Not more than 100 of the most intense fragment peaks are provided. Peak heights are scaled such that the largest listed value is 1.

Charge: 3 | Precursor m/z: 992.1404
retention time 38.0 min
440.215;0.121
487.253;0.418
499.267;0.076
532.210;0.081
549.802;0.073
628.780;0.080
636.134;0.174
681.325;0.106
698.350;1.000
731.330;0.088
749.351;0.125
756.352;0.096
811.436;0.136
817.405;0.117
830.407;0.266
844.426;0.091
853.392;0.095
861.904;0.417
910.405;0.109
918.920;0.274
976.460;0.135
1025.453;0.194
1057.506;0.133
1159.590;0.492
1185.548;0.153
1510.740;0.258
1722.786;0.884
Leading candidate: LGADTFGSLYLNPDGM(ox)FPNHIPNPENK (fairly confident)
PTMs: oxidation on M16 | Theoretical neutral mass: 2973.3967 Da | Share of listed intensity explained: 70% | Cleavages seen: 7 of 26 | Observed mass: 2973.399 Da
Peaks accounted for:
- b5-H2O, 440.22
- y4, 487.25
- y6-NH3, 681.33
- y6, 698.35
- b8-H2O, 731.33
- b8, 749.35
- y7, 811.44
- b9-H2O, 844.43
- y15-NH3++, 853.39
- y15++, 861.90
- y16-NH3++, 910.41
- y16++, 918.92
- y10, 1159.59
- y15, 1722.79

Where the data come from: The sample was prepared from Arabidopsis thaliana. Conditions of this sample: strain: Col-0; time: 2.5 weeks growth; medium: soil, 16 hour photoperiod. The digestion used trypsin. The data come from Q Exactive.